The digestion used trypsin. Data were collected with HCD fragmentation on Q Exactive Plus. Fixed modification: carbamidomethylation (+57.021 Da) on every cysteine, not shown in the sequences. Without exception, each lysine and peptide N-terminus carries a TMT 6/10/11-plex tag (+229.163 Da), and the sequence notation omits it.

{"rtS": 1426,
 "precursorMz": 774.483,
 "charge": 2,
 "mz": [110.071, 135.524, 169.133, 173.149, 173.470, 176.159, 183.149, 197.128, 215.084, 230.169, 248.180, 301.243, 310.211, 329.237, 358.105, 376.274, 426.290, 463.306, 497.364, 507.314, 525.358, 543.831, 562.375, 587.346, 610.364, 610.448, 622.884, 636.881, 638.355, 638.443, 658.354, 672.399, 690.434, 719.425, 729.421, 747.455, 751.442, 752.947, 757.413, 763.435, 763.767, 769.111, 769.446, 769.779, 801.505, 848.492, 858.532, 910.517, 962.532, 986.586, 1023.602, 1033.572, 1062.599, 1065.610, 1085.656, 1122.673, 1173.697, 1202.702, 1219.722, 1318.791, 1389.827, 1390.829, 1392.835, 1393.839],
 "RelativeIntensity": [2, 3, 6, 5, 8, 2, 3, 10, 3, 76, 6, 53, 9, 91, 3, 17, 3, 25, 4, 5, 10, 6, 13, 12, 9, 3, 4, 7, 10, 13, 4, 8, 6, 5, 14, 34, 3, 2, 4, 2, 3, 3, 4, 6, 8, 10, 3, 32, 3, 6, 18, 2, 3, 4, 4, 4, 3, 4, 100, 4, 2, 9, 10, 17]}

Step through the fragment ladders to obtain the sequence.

In neutral form, the 2+ precursor at m/z 774.483 has a mass of 1546.951 Da.

Beginning at water plus a proton (19.018), read the y ions from the C-terminus:
y1 376.274: +357.256 = K(+229.16)
y2 463.306: +87.032 = S
y3 562.375: +99.069 = V
y4 690.434: +128.059 = Q
y5 747.455: +57.021 = G
y6 910.517: +163.062 = Y
y7 1023.602: +113.085 = L/I
y8 1122.673: +99.071 = V
y9 1219.722: +97.049 = P
Step from the last y ion to MH+: 328.24 = V with the terminal +229.16

For the b series, read from the N-terminus and start from a proton (1.007):
b1 329.237: +328.230 = V with the terminal +229.16
b2 426.290: +97.053 = P
b3 525.358: +99.068 = V
b4 638.443: +113.085 = L/I
b5 801.505: +163.062 = Y
b6 858.532: +57.027 = G
b7 986.586: +128.054 = Q
b8 1085.656: +99.070 = V
From the final b ion to the whole peptide (MH+ minus water): 444.29 = perhaps K(+229.16) + S (order unknown)

For the matched peptide, VPVLYGQVSK, the calculated mass is 1546.949 Da. The mass differences alone cannot distinguish L from I.

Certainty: 0.99
Labelled peaks: 169.133 = internal PV-CO, 197.128 = internal PV, 230.169 = whole tag, 301.243 = a1, 310.211 = internal PVL, 329.237 = b1, 376.274 = y1, 426.290 = b2, 463.306 = y2, 497.364 = a3, 525.358 = b3, 562.375 = y3, 610.364 = y9^2+, 610.448 = a4, 638.443 = b4, 658.354 = internal PVLYGQ, 690.434 = y4, 747.455 = y5, 801.505 = b5, 858.532 = b6, 910.517 = y6, 986.586 = b7, 1023.602 = y7, 1085.656 = b8, 1122.673 = y8, 1202.702 = y9-NH3, 1219.722 = y9